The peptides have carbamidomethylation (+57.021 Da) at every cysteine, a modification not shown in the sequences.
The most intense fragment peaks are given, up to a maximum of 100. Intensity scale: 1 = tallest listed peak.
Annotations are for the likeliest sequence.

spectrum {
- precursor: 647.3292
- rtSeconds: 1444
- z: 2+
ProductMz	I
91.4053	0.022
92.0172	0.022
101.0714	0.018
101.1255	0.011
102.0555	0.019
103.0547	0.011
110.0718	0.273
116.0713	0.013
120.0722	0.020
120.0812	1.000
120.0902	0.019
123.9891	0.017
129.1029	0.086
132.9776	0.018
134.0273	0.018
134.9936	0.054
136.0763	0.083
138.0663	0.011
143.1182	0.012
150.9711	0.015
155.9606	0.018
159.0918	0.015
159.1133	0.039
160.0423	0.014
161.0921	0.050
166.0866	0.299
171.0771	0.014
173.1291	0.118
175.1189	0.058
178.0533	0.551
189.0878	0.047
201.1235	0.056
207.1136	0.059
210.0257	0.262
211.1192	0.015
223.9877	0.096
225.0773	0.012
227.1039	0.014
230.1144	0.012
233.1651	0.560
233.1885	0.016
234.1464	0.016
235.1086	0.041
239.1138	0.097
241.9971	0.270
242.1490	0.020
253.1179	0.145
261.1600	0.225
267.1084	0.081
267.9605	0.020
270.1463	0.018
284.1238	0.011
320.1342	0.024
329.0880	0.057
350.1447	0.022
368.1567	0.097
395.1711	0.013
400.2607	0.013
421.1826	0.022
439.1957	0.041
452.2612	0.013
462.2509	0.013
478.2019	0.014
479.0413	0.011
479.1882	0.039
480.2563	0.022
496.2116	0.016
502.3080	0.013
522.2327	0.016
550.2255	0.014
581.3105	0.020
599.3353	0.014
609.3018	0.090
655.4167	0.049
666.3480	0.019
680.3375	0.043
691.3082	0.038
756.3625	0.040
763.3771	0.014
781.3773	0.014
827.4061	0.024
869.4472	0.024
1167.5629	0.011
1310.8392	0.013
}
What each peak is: y1 at 166.0866, y2 at 253.1179, y6 at 691.3082, b2 at 261.1600, b4 at 502.3080, b7 at 869.4472, y2-H2O at 235.1086, a2 at 233.1651, int. TS-CO at 161.0921, int. TS-H2O at 171.0771, int. TS at 189.0878, int. TH-CO at 211.1192, int. QT at 230.1144, int. TH at 239.1138, int. LQ at 242.1490, int. HE at 267.1084, int. THE-H2O at 350.1447, int. THE at 368.1567, int. THEA at 439.1957, int. LQTH at 480.2563, Q immonium at 101.0714, E immonium at 102.0555, H immonium at 110.0718, F immonium at 120.0812
Leading candidate: LFLQTHEATSF
Certainty: 0.98
Lower-ranked matches: none
Molecular formula: C60H88N14O18
Monoisotopic mass: 1292.6401 Da
Precursor mass error: +2.9 ppm
Backbone bonds with an ion: 6 of 10
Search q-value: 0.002
Neutral mass: 1292.644 Da
Termini: one end was not made by the enzyme
Order not fixed by the main ion series: L1-F2, L3-Q4, H6-E7, A8-T9

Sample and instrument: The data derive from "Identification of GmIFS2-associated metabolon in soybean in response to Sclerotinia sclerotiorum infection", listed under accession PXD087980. Sample origin: Glycine max. Experimental condition: strain: Williams 82; material: stem; genotype: GmIFS2-YFP transgenic; treatment: Sclerotinia sclerotiorum infection; extract: anti-GFP co-immunoprecipitation. The digestion used trypsin. The mass spectrometer was Q Exactive.